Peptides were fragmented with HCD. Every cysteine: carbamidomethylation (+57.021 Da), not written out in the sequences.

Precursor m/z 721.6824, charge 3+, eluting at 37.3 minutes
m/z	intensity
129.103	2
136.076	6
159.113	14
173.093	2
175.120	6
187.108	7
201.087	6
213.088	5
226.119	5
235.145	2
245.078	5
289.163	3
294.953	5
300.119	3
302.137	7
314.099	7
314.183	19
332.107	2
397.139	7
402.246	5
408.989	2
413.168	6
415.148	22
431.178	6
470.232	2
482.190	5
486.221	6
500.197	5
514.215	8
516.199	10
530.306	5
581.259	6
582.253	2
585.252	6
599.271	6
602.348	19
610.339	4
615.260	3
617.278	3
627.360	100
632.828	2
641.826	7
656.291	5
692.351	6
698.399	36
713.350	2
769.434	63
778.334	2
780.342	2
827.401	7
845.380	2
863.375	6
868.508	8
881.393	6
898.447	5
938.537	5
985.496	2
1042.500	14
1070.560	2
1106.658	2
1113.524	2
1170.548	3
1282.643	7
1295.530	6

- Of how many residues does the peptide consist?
  A total of 20 residues.

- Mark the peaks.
  175.120: y1+ +R, 289.163: y2+ +N, 402.246: y3+ +I, 530.306: y4+ +Q, 627.360: y5+ +P, 314.183: y5++, 698.399: y6+ +A, 769.434: y7+ +A, 868.508: y8+ +V, 1070.560: y10+ +SD, 1282.643: y12+ +PD, 641.826: y12++, 692.351: y13++ +T, 187.108: b2+ +SV, 302.137: b3+ +D, 431.178: b4+ +E, 617.278: b6+ +SV, 780.342: b7+ +Y, 881.393: b8+ +T, 1295.530: b12+, 610.339: y5-NH3+, 413.168: b4-H2O+, 500.197: b5-H2O+, 599.271: b6-H2O+, 863.375: b8-H2O+, 159.113: a2+, 213.088: internal-PD, 226.119: internal-PQ, 245.078: internal-DE, 300.119: internal-PDS, 314.099: internal-DES-H2O, 332.107: internal-DES, 415.148: internal-PDSD, 514.215: internal-PDSDV, 585.252: internal-PDSDVA, 136.076: imm(Y)

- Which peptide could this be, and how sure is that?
  SVDESVYTPDSDVAAPQINR
Est. probability: 99%
Other candidates: none

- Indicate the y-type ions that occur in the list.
  y1, y2, y3, y4, y5, y6, y7, y8, y10, y12 and y13.

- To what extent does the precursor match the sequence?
  Calculation gives m/z 721.6782, hence an error of +5.8 ppm.

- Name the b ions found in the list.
  b2, b3, b4, b6, b7, b8 and b12.